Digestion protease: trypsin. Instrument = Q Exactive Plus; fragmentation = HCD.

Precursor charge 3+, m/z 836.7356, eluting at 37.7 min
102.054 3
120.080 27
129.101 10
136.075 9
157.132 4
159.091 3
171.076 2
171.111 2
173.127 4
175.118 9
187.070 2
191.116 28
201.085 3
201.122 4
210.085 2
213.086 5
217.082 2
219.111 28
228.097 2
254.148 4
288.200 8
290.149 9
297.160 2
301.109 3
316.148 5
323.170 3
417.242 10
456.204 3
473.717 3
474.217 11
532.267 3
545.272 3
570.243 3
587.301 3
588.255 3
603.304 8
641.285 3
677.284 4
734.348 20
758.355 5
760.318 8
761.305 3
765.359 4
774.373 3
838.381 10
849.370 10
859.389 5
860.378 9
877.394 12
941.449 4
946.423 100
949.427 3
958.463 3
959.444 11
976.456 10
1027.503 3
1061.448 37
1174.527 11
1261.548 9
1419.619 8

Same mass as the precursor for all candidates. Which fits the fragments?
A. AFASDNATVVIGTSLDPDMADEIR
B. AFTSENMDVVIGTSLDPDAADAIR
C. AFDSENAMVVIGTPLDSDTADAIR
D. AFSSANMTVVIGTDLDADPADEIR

Answer: A, AFASDNATVVIGTSLDPDMADEIR. Matched b and y ions stand at 17 for A, 3 for B, 4 for C and 6 for D.

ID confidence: 99%
Fragment matches:
| m/z | ion |
|---|---|
| 102.054 | E immonium |
| 120.080 | F immonium |
| 171.111 | internal-IG |
| 173.127 | internal-TV-28 |
| 175.118 | y1 |
| 187.070 | internal-AD |
| 191.116 | a2 |
| 201.122 | internal-TV |
| 213.086 | internal-DP |
| 219.111 | b2 |
| 288.200 | y2 |
| 290.149 | b3 |
| 301.109 | internal-DNA |
| 316.148 | internal-SLD |
| 417.242 | y3 |
| 473.717 | y8^2 |
| 532.267 | y4 |
| 603.304 | y5 |
| 677.284 | b7 |
| 734.348 | y6 |
| 758.355 | y14-17^2 |
| 760.318 | b8-18 |
| 761.305 | b8-17 |
| 849.370 | y7 |
| 859.389 | b9-18 |
| 860.378 | b9-17 |
| 877.394 | b9 |
| 946.423 | y8 |
| 958.463 | b10-18 |
| 959.444 | b10-17 |
| 976.456 | b10 |
| 1061.448 | y9 |
| 1174.527 | y10 |
| 1261.548 | y11 |
| 1419.619 | y13 |